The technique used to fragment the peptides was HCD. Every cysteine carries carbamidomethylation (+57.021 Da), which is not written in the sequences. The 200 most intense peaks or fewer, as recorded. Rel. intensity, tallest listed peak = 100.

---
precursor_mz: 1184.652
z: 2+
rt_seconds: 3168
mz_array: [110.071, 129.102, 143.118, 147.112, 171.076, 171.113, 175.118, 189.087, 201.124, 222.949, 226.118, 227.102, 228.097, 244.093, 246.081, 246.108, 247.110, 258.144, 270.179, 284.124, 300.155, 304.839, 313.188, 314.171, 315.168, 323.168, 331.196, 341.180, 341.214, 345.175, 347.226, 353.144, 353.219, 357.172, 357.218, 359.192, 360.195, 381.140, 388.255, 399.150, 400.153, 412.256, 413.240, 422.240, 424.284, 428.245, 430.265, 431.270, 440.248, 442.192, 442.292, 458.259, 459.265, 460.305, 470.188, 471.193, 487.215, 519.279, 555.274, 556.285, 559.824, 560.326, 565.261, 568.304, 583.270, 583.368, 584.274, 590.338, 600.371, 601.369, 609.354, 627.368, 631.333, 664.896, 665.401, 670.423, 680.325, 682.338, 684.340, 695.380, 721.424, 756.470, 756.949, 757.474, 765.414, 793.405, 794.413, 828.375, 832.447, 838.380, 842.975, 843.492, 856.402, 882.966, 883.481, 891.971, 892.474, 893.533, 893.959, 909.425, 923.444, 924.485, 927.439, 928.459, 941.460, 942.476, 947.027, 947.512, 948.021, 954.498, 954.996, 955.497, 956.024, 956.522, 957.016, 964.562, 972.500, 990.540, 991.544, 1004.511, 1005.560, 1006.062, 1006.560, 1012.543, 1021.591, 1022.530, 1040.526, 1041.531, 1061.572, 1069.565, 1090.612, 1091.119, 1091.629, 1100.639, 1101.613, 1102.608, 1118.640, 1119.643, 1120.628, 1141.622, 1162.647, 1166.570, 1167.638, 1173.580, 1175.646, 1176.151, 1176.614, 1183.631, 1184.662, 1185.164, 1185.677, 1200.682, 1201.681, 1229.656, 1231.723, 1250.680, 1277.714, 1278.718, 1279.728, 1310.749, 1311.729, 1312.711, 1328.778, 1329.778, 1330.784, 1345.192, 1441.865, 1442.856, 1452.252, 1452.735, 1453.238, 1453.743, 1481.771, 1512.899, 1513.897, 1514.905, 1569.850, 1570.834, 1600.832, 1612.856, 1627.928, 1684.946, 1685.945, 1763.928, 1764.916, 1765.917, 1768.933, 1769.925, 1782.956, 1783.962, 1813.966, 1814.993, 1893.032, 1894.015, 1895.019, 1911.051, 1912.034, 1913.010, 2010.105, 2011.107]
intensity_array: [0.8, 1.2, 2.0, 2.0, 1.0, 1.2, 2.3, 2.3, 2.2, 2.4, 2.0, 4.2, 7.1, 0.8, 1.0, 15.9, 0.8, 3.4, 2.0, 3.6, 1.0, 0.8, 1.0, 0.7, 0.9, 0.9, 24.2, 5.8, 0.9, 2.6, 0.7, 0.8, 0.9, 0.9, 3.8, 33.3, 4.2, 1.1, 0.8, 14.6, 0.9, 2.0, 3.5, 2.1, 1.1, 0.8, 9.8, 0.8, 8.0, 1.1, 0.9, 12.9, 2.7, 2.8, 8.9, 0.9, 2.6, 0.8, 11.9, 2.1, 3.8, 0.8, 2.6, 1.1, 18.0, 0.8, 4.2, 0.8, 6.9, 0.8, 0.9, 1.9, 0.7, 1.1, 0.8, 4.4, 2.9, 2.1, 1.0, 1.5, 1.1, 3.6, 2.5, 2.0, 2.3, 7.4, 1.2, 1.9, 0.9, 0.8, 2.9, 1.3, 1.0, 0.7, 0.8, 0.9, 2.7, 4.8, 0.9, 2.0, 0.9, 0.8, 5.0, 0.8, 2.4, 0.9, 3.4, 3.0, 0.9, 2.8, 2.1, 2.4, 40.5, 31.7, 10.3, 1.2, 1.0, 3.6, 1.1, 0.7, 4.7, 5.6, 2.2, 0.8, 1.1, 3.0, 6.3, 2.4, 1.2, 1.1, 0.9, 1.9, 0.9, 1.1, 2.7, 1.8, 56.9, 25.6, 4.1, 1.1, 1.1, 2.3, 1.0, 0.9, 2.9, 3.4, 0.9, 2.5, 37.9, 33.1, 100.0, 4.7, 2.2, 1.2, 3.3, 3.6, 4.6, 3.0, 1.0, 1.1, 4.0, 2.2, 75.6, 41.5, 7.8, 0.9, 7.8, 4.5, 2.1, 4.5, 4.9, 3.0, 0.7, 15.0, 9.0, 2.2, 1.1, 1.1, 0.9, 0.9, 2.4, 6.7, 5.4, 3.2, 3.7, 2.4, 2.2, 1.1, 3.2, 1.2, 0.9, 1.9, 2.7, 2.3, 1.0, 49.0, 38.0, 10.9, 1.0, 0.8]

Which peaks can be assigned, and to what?
110.071 imm(H) | 129.102 y1-H2O | 143.118 internal-GL-CO | 147.112 y1 | 171.076 b2-H2O | 171.113 internal-GL | 189.087 b2 | 201.124 internal-VT | 226.118 internal-PGA | 227.102 internal-PE | 228.097 b3-H2O | 244.093 internal-GDA | 246.108 b3 | 247.110 b3 13C | 258.144 internal-SGL | 270.179 internal-GLV | 284.124 internal-PEG | 300.155 internal-DAL | 331.196 a4 | 341.180 b4-H2O | 347.226 y3 | 353.219 internal-PGVV | 359.192 b4 | 360.195 b4 13C | 399.150 internal-PEGD | 400.153 internal-PEGD 13C | 430.265 a5 | 431.270 a5 13C | 440.248 b5-H2O | 458.259 b5 | 459.265 b5 13C | 470.188 internal-PEGDA | 471.193 internal-PEGDA 13C | 519.279 internal-PGAHR | 583.270 internal-PEGDAL | 584.274 internal-PEGDAL 13C | 600.371 y6 | 601.369 y6 13C | 664.896 y13++ | 665.401 y13++ 13C | 756.470 y7 | 756.949 y15++ | 757.474 y7 13C | 842.975 y17++ | 856.402 b9 | 893.533 y8 | 909.425 b10-H2O | 924.485 b19-H2O++ | 927.439 b10 | 947.027 y19-H2O++ | 947.512 y19-NH3++ | 948.021 y19-NH3++ 13C | 956.024 y19++ | 956.522 y19++ 13C | 957.016 y19++ 13C2 | 964.562 y9 | 1005.560 y20++ | 1006.062 y20++ 13C | 1006.560 y20++ 13C2 | 1021.591 y10 | 1040.526 b11 | 1041.531 b11 13C | 1090.612 y22++ | 1091.119 y22++ 13C | 1091.629 y22++ 13C2 | 1100.639 y11-H2O | 1101.613 y11-NH3 | 1102.608 y11-NH3 13C | 1118.640 y11 | 1119.643 y11 13C | 1175.646 p-H2O++ | 1176.151 p-H2O++ 13C | 1231.723 y12 | 1328.778 y13 | 1329.778 y13 13C | 1330.784 y13 13C2 | 1441.865 y14 | 1512.899 y15 | 1513.897 y15 13C | 1514.905 y15 13C2 | 1627.928 y16 | 1684.946 y17 | 1685.945 y17 13C | 1768.933 b18 | 1769.925 b18 13C | 1893.032 y19-H2O | 1911.051 y19 | 2010.105 y20 | 2011.107 y20 13C

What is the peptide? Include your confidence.
TSGLVPEGDALPIPGAHRPGVVTK (very strong)